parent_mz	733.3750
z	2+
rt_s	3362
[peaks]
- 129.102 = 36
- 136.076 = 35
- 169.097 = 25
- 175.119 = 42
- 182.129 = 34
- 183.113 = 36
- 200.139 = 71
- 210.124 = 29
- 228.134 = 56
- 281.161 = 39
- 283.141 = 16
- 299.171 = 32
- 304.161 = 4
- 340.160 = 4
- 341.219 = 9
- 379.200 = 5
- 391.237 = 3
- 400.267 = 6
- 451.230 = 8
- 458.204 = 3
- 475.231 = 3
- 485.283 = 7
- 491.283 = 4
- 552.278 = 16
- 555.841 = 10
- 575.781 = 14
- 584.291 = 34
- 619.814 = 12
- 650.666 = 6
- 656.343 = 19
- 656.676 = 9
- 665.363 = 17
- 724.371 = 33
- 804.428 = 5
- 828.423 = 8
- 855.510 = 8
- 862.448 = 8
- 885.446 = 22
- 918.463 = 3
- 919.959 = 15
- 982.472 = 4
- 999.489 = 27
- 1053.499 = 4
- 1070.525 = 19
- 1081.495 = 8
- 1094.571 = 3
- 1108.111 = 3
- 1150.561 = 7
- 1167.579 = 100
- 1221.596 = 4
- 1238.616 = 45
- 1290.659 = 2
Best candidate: QVAPANGYLTFER
Assignment confidence: 99%
Alternative assignments: none in contention
Modifications: none | Formula: C66H100N18O20 | Calculated monoisotopic mass: 1464.7361 Da | Precursor error: -0.5 ppm | Explained intensity: 75% | Backbone bonds with an ion: 11 of 12 | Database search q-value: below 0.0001 | Organism: Mus musculus | Neutral mass: 1464.735 Da | Residues the ladder does not order: Q1-V2
Fragment annotation: 1167.579 -> y10 | 200.139 -> a2 | 228.134 -> b2 | 1238.616 -> y11 | 175.119 -> y1 | 281.161 -> b3-H2O | 136.076 -> immonium Y | 584.291 -> y10 2+ | 724.371 -> precursor-H2O 2+ | 299.171 -> b3 | 210.124 -> b2-H2O | 999.489 -> y8 | 169.097 -> internal AP | 885.446 -> y7 | 1070.525 -> y9 | 665.363 -> y5 | 283.141 -> internal PAN | 552.278 -> y4 | 575.781 -> y10-NH3 2+ | 619.814 -> y11 2+ | 828.423 -> y6 | 451.230 -> y3 | 1150.561 -> y10-NH3 | 379.200 -> b4-NH3 | 304.161 -> y2 | 1053.499 -> y9-NH3 | 1221.596 -> y11-NH3 | 340.160 -> internal PANG

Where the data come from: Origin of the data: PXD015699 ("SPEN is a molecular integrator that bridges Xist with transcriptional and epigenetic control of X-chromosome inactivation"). Species: Mus musculus. Sample conditions: material: nuclear extract; extract: GFP-trap immunoprecipitate. Digestion: trypsin. Tandem mass spectra were obtained on Q Exactive HF-X by means of HCD fragmentation.